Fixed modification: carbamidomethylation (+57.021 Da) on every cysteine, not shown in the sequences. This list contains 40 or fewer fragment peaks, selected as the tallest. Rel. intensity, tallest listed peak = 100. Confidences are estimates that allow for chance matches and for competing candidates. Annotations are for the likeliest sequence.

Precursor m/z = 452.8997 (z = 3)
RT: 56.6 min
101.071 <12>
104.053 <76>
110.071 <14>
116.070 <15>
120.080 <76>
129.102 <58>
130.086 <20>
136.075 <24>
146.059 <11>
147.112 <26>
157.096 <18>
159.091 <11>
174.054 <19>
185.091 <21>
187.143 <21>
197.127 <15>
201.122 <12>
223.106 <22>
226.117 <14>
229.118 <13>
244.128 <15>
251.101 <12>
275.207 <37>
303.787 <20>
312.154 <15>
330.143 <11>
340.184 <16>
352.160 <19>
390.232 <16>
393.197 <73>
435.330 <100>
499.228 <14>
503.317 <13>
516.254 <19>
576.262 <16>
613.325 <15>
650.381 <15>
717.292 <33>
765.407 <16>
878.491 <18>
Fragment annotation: 120.080: Imm-F | 104.053: Imm-M | 129.102: y1-H2O | 275.207: y2 | 147.112: y1 | 136.075: Imm-Y | 130.086: y1-NH3 | 878.491: y7 | 576.262: PSYLD internal | 390.232: y3 | 765.407: y6 | 613.325: y10^2 | 650.381: y5 | 503.317: y4
Leading candidate: MPSYLDFLDKK
Reliability: almost certain
Modified residues: none; Chemical formula: C63H97N13O18S; Intensity explained: 43%; Backbone bonds with an ion: 8 of 10; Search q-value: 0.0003; From protein: Protein CutA homolog (LOC116297729, A0A6P8I2X6); Specificity: one end was not made by the enzyme; Stretches of unproven order: P2-Y4

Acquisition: The material is from Actinia fragacea. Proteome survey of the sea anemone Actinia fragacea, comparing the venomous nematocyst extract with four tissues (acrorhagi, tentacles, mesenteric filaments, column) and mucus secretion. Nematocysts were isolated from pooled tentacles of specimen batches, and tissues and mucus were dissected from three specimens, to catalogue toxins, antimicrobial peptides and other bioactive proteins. Sample details: extract: SDT buffer protein extract, trypsin digest. The proteins underwent trypsin digestion. Instrument: Q Exactive HF, HCD.